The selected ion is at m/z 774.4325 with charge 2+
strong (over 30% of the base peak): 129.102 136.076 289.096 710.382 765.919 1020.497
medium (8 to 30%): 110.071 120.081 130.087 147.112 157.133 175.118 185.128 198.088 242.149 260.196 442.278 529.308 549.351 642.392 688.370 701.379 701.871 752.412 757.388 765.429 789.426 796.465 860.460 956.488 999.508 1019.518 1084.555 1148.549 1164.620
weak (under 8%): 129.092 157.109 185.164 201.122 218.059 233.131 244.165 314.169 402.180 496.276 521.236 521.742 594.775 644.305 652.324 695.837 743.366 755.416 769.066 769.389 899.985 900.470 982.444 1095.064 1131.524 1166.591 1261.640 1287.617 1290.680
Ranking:
#1 RTPETVISDVFRK, probability 85%
#2 something else, probability 15%
Error: +2.4 ppm
Intensity explained: 29%
Source protein: Uncharacterized protein (A0A7M7Q3P4)
Order not fixed by the main ion series: R1-D9, V10-R12
Peak identities: y1 = 147.112; y4 = 549.351; b9 = 999.508; b12²⁺ = 701.379; y1-H2O = 129.102; y1-NH3 = 130.087; prec-H2O²⁺ = 765.429; prec-NH3²⁺ = 765.919; immonium F = 120.081
Looks chimeric with: GC(cam)ALQC(cam)AM(ox)LSPAVR [z=2] - y1 = 175.118; b2 = 218.059; b3 = 289.096; b4 = 402.180; y4 = 442.278; y5 = 529.308; y6 = 642.392; y7 = 789.426; y8 = 860.460; y9 = 1020.497; y10 = 1148.549; y11 = 1261.640

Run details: Species of origin: Nasonia vitripennis. The protease used was trypsin. Measurements were performed with Q Exactive HF as the instrument.